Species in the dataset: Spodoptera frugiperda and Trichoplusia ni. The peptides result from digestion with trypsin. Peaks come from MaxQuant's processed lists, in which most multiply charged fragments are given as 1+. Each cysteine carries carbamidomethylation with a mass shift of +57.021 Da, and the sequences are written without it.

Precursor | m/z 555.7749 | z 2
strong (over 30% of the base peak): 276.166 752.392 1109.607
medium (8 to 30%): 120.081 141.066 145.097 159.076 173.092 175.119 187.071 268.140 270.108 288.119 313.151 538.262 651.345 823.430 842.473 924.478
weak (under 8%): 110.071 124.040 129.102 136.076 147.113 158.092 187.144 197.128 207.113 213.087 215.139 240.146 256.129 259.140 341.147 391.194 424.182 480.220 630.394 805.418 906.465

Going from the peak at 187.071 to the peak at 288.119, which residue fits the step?
The spacing of 101.048 matches threonine (T), whose residue mass is 101.048.

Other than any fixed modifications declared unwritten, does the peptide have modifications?
No, nothing to report.

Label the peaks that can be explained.
y1 175.119
y2 276.166
y3 391.194
y4 538.262
y5 651.345
y6 752.392
y7 823.430
y8 924.478
b2 187.071
b3 288.119
y1-NH3 158.092
y2-NH3 259.140
y7-H2O 805.418
y8-H2O 906.465
b3-H2O 270.108
b4-H2O 341.147
a2 159.076
internal-TA-CO 145.097
internal-TA 173.092
internal-TI-CO 187.144
internal-TI-H2O 197.128
internal-TI 215.139
imm. F 120.081

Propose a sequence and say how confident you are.
GETATIFDTR, probability 0.99

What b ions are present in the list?
b2 and b3.

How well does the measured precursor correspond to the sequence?
The m/z should be 555.7749 in theory, so the error is 0.0 ppm.

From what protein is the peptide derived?
Protein mahjong (LOC118278579, A0A9R0E6Q5, Spodoptera frugiperda), residues 1166 to 1175; the same sequence is also encoded elsewhere (other genes: 2).